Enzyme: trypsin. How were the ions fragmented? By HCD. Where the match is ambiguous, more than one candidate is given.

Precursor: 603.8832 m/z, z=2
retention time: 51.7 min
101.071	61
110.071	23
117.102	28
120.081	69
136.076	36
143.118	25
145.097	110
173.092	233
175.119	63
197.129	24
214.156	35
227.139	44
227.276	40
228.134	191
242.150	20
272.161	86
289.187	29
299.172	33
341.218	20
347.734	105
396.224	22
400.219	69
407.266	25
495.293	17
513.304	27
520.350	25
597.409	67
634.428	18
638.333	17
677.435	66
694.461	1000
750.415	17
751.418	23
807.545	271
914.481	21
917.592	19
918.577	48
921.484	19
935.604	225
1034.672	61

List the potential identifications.
TAVQLPPVILR - 99%

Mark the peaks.
y1 175.12, y5 597.41, y6 694.46, y6²⁺ 347.73, y7 807.55, y8 935.60, y9 1034.67, b2 173.09, b3 272.16, b4 400.22, b5 513.30, y6-NH3 677.44, y8-NH3 918.58, b5-H2O 495.29, a2 145.10, int. PV 197.13, int. QL-CO 214.16, int. VQ 228.13, int. QL 242.15, int. AVQ 299.17, int. VQL 341.22, int. LPPV 407.27, int. PPVIL 520.35, imm Q 101.07

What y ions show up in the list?
y1, y5, y6, y7, y8 and y9.

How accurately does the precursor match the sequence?
Calculation gives m/z 603.8821, hence an error of +1.9 ppm.